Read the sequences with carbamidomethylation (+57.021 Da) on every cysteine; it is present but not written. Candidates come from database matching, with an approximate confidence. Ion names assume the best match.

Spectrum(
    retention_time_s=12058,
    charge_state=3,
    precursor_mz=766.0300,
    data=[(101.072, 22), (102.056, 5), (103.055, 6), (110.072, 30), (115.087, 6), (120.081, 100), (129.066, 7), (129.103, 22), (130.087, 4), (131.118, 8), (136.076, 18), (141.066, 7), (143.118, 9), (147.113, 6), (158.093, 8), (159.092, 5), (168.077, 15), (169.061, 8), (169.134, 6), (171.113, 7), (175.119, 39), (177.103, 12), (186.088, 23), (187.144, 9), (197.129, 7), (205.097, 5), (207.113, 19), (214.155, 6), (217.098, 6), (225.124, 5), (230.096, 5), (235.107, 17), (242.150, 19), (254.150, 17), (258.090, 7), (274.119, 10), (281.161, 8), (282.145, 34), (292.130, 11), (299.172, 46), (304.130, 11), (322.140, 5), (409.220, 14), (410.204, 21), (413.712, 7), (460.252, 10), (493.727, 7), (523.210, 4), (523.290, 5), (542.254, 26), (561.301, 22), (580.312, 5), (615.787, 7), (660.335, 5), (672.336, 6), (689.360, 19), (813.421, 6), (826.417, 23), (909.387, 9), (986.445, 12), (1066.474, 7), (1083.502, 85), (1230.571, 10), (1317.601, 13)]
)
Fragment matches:
m/z 175.119: y1 +R
m/z 460.252: y4 +GLD
m/z 561.301: y5 +T
m/z 689.360: y6 +Q
m/z 826.417: y7 +H
m/z 413.712: y7(2+)
m/z 986.445: y8 +C
m/z 493.727: y8(2+)
m/z 1083.502: y9 +P
m/z 542.254: y9(2+)
m/z 1230.571: y10 +F
m/z 615.787: y10(2+)
m/z 1317.601: y11 +S
m/z 186.088: b2 +QG
m/z 299.172: b3 +L
m/z 672.336: y6-NH3
m/z 1066.474: y9-NH3
m/z 168.077: b2-H2O
m/z 169.061: b2-NH3
m/z 281.161: b3-H2O
m/z 282.145: b3-NH3
m/z 409.220: b4-H2O
m/z 410.204: b4-NH3
m/z 523.290: b5-NH3
m/z 580.312: b6-NH3
m/z 813.421: b8-H2O
m/z 101.072: a1
m/z 158.093: a2
m/z 143.118: int(GL-CO)
m/z 171.113: int(GL)
m/z 177.103: int(GF-CO)
m/z 205.097: int(GF)
m/z 207.113: int(FS-CO)
m/z 214.155: int(LQ-CO)
m/z 217.098: int(FS-H2O)
m/z 230.096: int(PC-CO)
m/z 235.107: int(FS)
m/z 242.150: int(LQ)
m/z 258.090: int(PC)
m/z 274.119: int(GFS-H2O)
m/z 292.130: int(GFS)
m/z 304.130: int(SFS-H2O)
m/z 322.140: int(SFS)
m/z 523.210: int(PCHQ)
m/z 110.072: immonium H
m/z 120.081: immonium F
Peptide call: QGLQLGFSFSFPCHQTGLDR isolated at M+1
Chance of being right: 0.80
Could also be: QGLQ(deam)LGFSFSFPCHQTGLDR 0.10
Organism: Homo sapiens; Precursor neutral mass: 2295.068 Da (M+1 peak)

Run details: Sample species: Homo sapiens. Primary human peripheral blood mononuclear cells were activated inflammatorily, and some were further treated with dexamethasone to study proteome changes caused by inflammation and counter-regulation by the drug. This dataset holds the cytoplasmic protein fractions of stimulated cells from three donors, each measured in several parts with duplicate injections. Conditions of this sample: material: peripheral blood mononuclear cells; treatment: inflammatory stimulation; extract: cytoplasmic protein fraction; method: Q Exactive, shotgun LC-MS/MS. The protease used was trypsin. Dissociation method: HCD.